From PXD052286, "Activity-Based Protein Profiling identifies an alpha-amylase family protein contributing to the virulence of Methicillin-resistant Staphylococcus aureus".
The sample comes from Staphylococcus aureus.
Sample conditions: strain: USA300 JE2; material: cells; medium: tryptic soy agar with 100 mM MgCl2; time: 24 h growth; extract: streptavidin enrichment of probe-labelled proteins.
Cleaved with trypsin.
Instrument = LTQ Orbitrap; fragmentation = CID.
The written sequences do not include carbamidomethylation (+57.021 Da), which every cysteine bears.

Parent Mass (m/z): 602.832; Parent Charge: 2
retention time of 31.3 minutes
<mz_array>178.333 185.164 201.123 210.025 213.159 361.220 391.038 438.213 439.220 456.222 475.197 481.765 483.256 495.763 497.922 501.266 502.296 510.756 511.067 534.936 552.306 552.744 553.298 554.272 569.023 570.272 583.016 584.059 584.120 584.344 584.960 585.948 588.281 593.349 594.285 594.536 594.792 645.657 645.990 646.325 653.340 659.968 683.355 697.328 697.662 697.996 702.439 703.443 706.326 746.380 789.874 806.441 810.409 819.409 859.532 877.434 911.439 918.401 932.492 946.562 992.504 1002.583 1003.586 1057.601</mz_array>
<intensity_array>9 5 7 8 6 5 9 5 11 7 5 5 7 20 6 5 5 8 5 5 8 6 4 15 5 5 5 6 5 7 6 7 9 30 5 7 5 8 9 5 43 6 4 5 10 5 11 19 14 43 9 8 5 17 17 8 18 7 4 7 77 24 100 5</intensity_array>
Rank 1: VIGEDNVAFIK (confidence 55%)
Observed mass: 1203.649 Da
Interpreted peaks: 185.164 = a2, 213.159 = b2, 553.298 = y10++, 806.441 = y7, 992.504 = y9